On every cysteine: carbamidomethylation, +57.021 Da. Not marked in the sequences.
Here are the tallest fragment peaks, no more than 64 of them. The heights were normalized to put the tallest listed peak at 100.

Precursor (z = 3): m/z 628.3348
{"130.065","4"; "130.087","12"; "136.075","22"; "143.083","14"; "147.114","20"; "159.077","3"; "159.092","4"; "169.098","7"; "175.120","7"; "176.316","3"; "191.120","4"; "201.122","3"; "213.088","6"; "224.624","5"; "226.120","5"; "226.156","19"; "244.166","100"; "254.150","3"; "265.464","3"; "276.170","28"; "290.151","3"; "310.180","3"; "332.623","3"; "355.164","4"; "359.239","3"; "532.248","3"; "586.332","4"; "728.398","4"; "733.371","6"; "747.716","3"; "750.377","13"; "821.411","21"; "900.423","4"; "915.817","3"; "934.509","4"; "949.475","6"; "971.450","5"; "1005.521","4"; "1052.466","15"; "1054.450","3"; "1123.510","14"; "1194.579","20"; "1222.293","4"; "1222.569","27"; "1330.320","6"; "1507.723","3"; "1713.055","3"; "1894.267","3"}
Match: AAFKPAYEAIAAAGDAVPK with a sodium ion in place of a proton (+21.982 Da) (unlocalised) - probable
Species: Sordaria macrospora
Assignments: 130.087 = y1-NH3, 136.075 = immonium Y, 143.083 = b2, 147.114 = y1, 169.098 = internal-PA, 226.156 = y2-H2O, 244.166 = y2, 276.170 = internal-FK, 290.151 = b3, 586.332 = b6, 733.371 = y15(2+), 750.377 = y8, 821.411 = y9, 934.509 = y10, 949.475 = b9, 1005.521 = y11

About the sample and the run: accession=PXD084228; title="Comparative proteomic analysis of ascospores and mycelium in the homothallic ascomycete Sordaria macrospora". Sample: Sordaria macrospora. Protease used: trypsin. The peptide ions were fragmented by HCD; the mass spectrometer was Q Exactive HF.